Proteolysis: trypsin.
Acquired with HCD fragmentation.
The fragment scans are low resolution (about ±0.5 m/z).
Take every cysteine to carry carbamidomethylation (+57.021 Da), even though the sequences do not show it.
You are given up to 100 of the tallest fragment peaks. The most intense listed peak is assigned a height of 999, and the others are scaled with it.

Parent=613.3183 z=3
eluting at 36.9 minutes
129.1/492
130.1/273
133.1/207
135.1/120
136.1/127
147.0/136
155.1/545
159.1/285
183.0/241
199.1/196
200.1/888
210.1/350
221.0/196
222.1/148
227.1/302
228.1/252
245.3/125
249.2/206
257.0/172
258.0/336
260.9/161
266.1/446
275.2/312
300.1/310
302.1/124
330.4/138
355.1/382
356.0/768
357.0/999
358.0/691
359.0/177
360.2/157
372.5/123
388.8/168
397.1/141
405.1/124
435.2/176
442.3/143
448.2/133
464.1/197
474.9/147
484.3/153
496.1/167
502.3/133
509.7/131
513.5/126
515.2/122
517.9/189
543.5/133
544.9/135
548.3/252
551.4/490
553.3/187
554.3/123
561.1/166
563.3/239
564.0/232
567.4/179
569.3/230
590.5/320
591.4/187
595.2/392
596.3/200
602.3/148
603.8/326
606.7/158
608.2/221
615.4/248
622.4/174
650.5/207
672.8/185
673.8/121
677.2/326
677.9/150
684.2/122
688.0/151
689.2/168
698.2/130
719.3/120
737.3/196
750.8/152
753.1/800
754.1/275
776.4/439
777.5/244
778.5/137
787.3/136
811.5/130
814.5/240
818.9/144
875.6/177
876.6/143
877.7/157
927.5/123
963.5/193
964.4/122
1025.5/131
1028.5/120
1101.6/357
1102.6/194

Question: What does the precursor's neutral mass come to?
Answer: Neutral mass: 1836.933 Da; formula: (m/z − 1.00728) × 3.

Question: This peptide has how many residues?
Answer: 15 residues.

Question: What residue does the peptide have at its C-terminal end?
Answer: The residue is lysine (K).

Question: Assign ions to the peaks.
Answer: 147.0: y1, 275.2: y2, 435.2: y3, 548.3: y4, 677.2: y5, 776.4: y6, 875.6: y7, 1101.6: y9, 551.4: y9++, 595.2: y10++, 688.0: y11++, 266.1: b2, 737.3: b6, 963.5: b8, 129.1: y1-H2O, 719.3: b6-H2O, 159.1: W immonium, 777.5: y6 iso1, 964.4: b8 iso1, 1102.6: y9 iso1

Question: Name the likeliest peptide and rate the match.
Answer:
1. HQPTWSPEVVELCKK (confident)

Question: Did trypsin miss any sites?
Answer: Number missed: 1, directly after K14.

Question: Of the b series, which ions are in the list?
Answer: b2, b6 and b8.

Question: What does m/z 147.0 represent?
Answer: The ion at m/z 147.0 is y1, corresponding to the last residue (K), charge 1+.

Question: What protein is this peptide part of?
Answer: Adenosine deaminase (ADA, A0A0B8RW47), residues 157 to 171.